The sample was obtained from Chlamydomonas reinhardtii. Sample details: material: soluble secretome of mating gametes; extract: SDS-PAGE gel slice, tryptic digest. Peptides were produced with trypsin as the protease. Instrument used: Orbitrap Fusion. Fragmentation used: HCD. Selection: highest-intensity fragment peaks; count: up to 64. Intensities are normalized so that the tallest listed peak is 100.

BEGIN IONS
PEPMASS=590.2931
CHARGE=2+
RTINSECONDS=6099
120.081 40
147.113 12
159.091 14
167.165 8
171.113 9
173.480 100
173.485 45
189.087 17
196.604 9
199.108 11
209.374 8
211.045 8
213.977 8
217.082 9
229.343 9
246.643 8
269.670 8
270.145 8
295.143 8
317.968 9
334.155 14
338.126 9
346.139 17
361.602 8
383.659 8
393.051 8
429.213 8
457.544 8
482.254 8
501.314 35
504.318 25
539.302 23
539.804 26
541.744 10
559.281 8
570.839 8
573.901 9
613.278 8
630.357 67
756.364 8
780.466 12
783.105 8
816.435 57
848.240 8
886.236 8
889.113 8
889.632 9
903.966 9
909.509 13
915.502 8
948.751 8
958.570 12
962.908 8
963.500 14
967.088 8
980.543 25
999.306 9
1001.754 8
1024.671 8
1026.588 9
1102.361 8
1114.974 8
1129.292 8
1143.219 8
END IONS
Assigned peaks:
501.314	y4
630.357	y5
816.435	y6
963.500	y7
482.254	y7^2
217.082	b2
346.139	b3-H2O
189.087	a2
429.213	WEI internal
120.081	F immonium
159.091	W immonium
Possible peptides: {"DTFWEIVNR": "firm"}
Formula: C54H78N14O16
Bonds covered: 4 of 8
Protein match: Uncharacterized protein (CHLRE_16g673050v5, A0A2K3CVL2)
Location: 72-80
Species: Chlamydomonas reinhardtii
Precursor neutral mass: 1178.572 Da